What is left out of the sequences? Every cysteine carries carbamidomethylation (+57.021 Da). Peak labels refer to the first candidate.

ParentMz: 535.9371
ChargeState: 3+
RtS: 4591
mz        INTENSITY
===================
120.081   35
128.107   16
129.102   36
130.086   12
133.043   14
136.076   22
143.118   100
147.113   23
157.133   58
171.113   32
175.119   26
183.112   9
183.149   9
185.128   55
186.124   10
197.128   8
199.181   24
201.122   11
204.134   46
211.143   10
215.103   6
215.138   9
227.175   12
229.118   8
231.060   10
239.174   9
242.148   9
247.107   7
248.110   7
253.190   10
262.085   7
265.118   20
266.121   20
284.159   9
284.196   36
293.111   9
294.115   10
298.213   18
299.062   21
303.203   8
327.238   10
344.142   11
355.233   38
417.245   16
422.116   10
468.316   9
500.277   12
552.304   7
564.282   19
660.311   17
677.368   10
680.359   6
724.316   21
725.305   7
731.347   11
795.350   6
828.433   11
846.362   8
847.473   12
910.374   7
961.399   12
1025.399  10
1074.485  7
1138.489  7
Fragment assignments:
m/z 147.11: y1
m/z 204.13: y2
m/z 303.20: y3
m/z 417.25: y4
m/z 564.28: y5
m/z 724.32: y6
m/z 795.35: y7
m/z 910.37: y8
m/z 1025.40: y9
m/z 1138.49: y10
m/z 171.11: b2
m/z 284.20: b3
m/z 355.23: b4
m/z 468.32: b5
m/z 129.10: y1-H2O
m/z 130.09: y1-NH3
m/z 186.12: y2-H2O
m/z 660.31: y6-CH4SO
m/z 731.35: y7-CH4SO
m/z 961.40: y9-CH4SO
m/z 1074.49: y10-CH4SO
m/z 143.12: a2
m/z 327.24: a4
m/z 298.21: internal-IIA
m/z 344.14: internal-LDD
m/z 422.12: internal-CM[Oxidation]N
m/z 133.04: C(cam) immonium
ID: GIIAILDDACM[Oxidation]NVGK (high, 99%)
PTMs: oxidation on M11
Formula: C67H116N18O23S2
Mass error: -0.5 ppm
Bonds covered: 13 of 14
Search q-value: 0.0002
Species: Homo sapiens

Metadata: The origin of the sample is Homo sapiens. The proteins had been digested by trypsin. Note that the data were acquired on Q Exactive HF with HCD fragmentation.